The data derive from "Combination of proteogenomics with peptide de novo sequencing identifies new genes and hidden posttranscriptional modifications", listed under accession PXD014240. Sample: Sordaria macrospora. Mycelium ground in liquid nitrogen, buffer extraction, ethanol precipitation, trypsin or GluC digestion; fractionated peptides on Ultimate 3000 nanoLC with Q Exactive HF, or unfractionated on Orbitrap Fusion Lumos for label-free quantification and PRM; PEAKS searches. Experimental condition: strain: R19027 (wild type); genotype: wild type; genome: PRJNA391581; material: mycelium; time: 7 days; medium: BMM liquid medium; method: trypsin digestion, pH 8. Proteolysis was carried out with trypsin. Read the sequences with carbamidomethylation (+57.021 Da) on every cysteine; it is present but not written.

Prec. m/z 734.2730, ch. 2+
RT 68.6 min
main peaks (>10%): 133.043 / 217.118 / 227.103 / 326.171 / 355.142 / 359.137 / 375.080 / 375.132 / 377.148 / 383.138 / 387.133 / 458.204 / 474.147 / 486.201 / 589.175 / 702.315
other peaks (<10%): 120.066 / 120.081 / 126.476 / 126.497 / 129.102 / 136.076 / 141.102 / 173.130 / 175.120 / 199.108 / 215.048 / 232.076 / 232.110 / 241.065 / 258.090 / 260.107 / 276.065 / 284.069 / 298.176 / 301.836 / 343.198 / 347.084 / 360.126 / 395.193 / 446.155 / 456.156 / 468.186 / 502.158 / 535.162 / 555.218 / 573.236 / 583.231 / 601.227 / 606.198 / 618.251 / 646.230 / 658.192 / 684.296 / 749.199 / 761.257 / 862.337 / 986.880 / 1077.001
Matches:
* CACVDCPEVCPT, probability 99%
Theoretical neutral mass: 1466.5298 Da
Precursor error: +1.1 ppm
Intensity explained: 50%
Cleavages seen: 6 of 11
Observed mass: 1466.531 Da
Peptide ends: one end was not made by the enzyme
Annotated peaks: {"120.066": "y1", "133.043": "a1", "199.108": "y2-H2O", "217.118": "y2", "232.076": "b2", "326.171": "PEV internal", "359.137": "y3-H2O", "375.132": "CVD internal", "377.148": "y3", "387.133": "CPE internal", "458.204": "y4-H2O", "486.201": "CPEV internal", "502.158": "DCPE internal", "535.162": "CVDC internal", "606.198": "b5", "684.296": "y6-H2O", "702.315": "y6", "862.337": "y7"}